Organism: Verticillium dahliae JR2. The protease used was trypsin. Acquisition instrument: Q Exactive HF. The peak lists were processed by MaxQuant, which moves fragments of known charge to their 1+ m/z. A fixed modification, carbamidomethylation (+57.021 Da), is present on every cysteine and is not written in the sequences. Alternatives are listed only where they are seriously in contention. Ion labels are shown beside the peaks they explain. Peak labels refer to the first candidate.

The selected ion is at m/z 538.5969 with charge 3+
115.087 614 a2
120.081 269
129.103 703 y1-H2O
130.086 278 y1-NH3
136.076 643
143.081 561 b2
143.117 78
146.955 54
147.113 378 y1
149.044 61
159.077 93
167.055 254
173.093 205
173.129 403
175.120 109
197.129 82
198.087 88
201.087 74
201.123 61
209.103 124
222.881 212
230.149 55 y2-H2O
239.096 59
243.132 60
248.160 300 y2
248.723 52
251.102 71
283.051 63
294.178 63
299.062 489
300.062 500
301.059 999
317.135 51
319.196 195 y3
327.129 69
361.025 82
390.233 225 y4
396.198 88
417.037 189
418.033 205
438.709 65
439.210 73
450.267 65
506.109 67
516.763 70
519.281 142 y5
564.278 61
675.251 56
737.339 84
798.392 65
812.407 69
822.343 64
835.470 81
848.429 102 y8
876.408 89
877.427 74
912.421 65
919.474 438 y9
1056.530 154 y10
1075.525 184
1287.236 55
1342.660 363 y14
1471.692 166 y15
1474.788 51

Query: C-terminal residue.
Residue: lysine (K).

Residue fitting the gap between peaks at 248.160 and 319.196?
The interval measures 71.036 and matches alanine (A), residue mass 71.037.

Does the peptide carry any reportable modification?
No modification to report.

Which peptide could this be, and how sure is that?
{"AAEGSAAHASELEAATK": "confident, 99%"}

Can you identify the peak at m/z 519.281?
m/z 519.281 is labelled y5, which refers to the last 5 residues (EAATK), charge 1+.